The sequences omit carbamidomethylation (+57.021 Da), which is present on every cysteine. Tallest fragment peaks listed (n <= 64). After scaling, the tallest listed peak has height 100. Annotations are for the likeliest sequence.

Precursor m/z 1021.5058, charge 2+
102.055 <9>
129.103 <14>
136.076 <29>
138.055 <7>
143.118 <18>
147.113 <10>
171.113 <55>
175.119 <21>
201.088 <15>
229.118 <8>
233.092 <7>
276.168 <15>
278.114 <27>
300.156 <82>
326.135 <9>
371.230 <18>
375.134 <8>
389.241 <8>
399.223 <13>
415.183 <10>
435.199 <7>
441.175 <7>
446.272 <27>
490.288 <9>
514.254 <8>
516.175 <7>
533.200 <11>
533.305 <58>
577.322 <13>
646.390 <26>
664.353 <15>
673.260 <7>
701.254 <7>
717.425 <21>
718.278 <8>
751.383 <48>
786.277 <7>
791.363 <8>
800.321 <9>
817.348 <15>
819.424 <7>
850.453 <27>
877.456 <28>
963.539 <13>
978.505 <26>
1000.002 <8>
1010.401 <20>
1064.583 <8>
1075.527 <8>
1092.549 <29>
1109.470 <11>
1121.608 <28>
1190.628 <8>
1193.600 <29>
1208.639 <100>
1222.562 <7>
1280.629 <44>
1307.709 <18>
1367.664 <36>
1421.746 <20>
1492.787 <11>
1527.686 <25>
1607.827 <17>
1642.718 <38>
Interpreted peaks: 147.113: y1 +K, 389.241: y3 +LE, 490.288: y4 +T, 577.322: y5 +S, 664.353: y6 +S, 751.383: y7 +S, 850.453: y8 +V, 963.539: y9 +L, 1064.583: y10 +T, 1121.608: y11 +G, 1208.639: y12 +S, 1307.709: y13 +V, 1421.746: y14 +N, 1492.787: y15 +A, 1607.827: y16 +D, 278.114: b2 +YN, 435.199: b3 +R[Deamidated], 129.103: y1-H2O, 371.230: y3-H2O, 1190.628: y12-H2O, 533.200: b4-NH3, 718.278: b6-NH3, 817.348: b7-NH3, 102.055: imm. E, 136.076: imm. Y
Top candidate: YNR[Deamidated]DANVSGTLVSSSTLEK
ID confidence: 99%
Intensity explained: 39%
Protein's organism: Homo sapiens
Order not shown by the fragments: Y1-N2, L17-E18

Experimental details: The sample comes from Homo sapiens. Sample conditions: material: kidney tissue; method: LC-MS/MS, Q Exactive HF. The protease here was trypsin. Method used for fragmentation: HCD.